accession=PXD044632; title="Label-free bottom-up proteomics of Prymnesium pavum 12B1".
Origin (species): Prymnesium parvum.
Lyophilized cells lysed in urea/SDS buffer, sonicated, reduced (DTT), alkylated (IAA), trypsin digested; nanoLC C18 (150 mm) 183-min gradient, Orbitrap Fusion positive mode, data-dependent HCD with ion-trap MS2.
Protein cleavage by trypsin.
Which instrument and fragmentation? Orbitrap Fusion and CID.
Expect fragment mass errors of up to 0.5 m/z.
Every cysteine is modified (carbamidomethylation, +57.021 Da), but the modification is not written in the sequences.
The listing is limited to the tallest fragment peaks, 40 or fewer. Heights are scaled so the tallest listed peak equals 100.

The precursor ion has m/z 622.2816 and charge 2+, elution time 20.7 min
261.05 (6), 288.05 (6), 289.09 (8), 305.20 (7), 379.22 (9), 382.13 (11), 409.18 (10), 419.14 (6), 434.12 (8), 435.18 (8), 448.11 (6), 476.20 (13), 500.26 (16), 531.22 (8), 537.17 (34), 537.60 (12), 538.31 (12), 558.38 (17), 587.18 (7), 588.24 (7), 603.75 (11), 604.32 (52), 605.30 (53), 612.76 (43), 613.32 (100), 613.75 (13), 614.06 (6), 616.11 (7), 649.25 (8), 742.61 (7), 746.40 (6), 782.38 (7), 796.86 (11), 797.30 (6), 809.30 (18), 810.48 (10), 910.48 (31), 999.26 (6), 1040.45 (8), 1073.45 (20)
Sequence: VAYTCSEQTGK, 0.99
Mods: only the fixed ones | Calculated mass: 1242.5551 Da | Backbone bonds with an ion: 6 of 10 | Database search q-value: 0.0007 | Protein: Calx-beta domain-containing protein (AB1Y20_019136, A0AB34JU55) | Taxon: Prymnesium parvum | Residues whose order the peaks leave open: V1-A2, S6-Q8, G10-K11
Ions assigned: 305.20 = y3+ | 649.25 = y6+ | 809.30 = y7+ | 910.48 = y8+ | 1073.45 = y9+ | 537.17 = y9++ | 435.18 = b4+ | 1040.45 = b9+ | 288.05 = y3-NH3+ | 613.32 = precursor-H2O++ | 810.48 = y7+ isotope